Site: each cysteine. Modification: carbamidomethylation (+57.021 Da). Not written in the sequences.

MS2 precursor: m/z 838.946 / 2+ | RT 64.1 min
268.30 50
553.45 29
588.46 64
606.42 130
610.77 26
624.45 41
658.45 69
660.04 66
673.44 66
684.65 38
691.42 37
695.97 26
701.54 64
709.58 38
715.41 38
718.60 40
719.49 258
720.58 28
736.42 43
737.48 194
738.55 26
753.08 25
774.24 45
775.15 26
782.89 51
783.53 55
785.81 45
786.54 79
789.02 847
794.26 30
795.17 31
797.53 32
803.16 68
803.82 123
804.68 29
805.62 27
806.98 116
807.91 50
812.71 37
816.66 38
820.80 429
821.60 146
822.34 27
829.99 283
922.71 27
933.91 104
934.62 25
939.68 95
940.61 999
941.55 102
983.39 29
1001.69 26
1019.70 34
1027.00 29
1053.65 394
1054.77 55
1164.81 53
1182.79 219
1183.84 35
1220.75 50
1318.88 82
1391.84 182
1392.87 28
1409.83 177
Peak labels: {"268.30": "y2", "606.42": "b5-H2O", "624.45": "b5", "658.45": "y5", "660.04": "y11^2", "709.58": "a6", "719.49": "b6-H2O", "737.48": "b6", "738.55": "b6 iso1", "786.54": "y6", "816.66": "b7-H2O", "829.99": "precursor-H2O^2", "940.61": "y8", "941.55": "y8 iso1", "1001.69": "b9-H2O", "1019.70": "b9", "1053.65": "y9", "1054.77": "y9 iso1", "1164.81": "y10-H2O", "1182.79": "y10", "1183.84": "y10 iso1", "1318.88": "y11", "1391.84": "b12-H2O", "1409.83": "b12"}
Putative IDs:
  ETQK[Label:13C(6)15N(2)]ELPGQFQDLK[Label:13C(6)15N(2)] 99%
PTMs: a heavy SILAC label on K4 and a heavy SILAC label on K14
Formula: C61[13C]12H117N15[15N]4O25
Monoisotopic mass: 1675.8752 Da
Intensity explained: 54%
Cleavages seen: 7 of 13
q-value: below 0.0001
Organism: Staphylococcus aureus
Neutral mass: 1675.877 Da
Order not fixed by the main ion series: E1-Q3, P7-G8, F10-D12, L13-K14

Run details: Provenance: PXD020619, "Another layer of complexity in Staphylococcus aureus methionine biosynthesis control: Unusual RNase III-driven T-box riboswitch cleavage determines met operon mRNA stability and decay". Origin (species): Staphylococcus aureus subsp. aureus str. Newman. The sample was digested using trypsin. Fragmentation used: CID. Expect fragment mass errors of up to 0.5 m/z.